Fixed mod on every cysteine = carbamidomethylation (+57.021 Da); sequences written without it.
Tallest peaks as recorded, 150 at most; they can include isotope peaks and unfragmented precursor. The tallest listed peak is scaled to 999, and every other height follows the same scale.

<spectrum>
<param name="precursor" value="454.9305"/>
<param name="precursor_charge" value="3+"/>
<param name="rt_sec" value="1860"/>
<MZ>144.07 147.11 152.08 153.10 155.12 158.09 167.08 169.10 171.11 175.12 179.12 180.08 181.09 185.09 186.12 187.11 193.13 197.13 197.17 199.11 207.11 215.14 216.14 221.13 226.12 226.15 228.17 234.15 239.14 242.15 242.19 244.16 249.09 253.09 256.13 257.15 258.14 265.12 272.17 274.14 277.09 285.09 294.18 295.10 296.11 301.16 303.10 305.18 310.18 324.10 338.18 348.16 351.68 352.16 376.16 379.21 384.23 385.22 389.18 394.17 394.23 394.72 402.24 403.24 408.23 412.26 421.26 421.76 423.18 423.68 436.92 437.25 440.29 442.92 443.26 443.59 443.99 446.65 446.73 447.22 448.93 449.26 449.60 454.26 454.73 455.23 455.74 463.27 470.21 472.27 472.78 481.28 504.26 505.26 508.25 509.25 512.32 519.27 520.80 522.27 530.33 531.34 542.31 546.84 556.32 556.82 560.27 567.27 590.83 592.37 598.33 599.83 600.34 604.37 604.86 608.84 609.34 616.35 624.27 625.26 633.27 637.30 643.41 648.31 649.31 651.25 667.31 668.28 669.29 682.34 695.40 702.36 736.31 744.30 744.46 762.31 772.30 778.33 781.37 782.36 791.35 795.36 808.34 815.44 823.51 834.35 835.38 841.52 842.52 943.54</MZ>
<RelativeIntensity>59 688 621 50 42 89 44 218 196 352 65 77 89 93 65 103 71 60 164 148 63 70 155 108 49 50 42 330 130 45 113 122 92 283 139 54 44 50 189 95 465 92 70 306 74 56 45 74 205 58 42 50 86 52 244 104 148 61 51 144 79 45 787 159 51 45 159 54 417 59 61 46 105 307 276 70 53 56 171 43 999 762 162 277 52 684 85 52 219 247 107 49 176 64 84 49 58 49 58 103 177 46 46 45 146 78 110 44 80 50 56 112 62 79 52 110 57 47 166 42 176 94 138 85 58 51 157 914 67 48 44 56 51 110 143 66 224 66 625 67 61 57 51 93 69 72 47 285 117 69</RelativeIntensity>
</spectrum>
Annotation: 147.11 is y1 +K | 234.15 is y2 +S | 305.18 is y3 +A | 402.24 is y4 +P | 530.33 is y5 +K | 643.41 is y6 +L | 744.46 is y7 +T | 841.52 is y8 +P | 421.26 is y8++ | 592.37 is y11++ +DVK | 180.08 is b1 +[Acetyl]-H | 295.10 is b2 +D | 394.17 is b3 +V | 522.27 is b4 +K | 481.28 is b8++ | 608.84 is b11++ +PAS | 216.14 is y2-H2O | 384.23 is y4-H2O | 512.32 is y5-H2O | 823.51 is y8-H2O | 277.09 is b2-H2O | 376.16 is b3-H2O | 504.26 is b4-H2O | 301.16 is b5-H2O++ | 702.36 is b6-H2O | 351.68 is b6-H2O++ | 815.44 is b7-H2O | 408.23 is b7-H2O++ | 943.54 is b8-H2O | 472.27 is b8-H2O++ | 520.80 is b9-H2O++ | 556.32 is b10-H2O++ | 599.83 is b11-H2O++ | 152.08 is a1 | 448.93 is precursor-H2O+++ | 169.10 is internal-PA | 171.11 is internal-PT-CO | 197.13 is internal-TL-H2O | 199.11 is internal-PT | 215.14 is internal-TL | 228.17 is internal-VK | 242.19 is internal-LK | 256.13 is internal-PAS | 296.11 is b2 M+1 | 403.24 is y4 M+1 | 421.76 is y8++ M+1 | 449.26 is precursor-H2O+++ M+1 | 449.60 is precursor-H2O+++ M+2 | 472.78 is b8-H2O++ M+1 | 505.26 is b4-H2O M+1 | 531.34 is y5 M+1 | 556.82 is b10-H2O++ M+1 | 609.34 is b11++ M+1 | 842.52 is y8 M+1
Putative peptide: [Acetyl]-HDVKPTLKPASK
How sure: probable, 85%
PTMs: acetylation on the N-terminus | Monoisotopic mass: 1361.7667 Da | Precursor error: +2.2 ppm | Residues the ladder does not order: none

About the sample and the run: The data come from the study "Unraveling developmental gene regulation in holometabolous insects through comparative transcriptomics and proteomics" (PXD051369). Biological source: Bombyx mori. Experimental condition: material: whole animal; time: pupa, day 3 post-pupation; stage: pupa. Enzyme: trypsin. These are HCD spectra acquired on Orbitrap Exploris 480.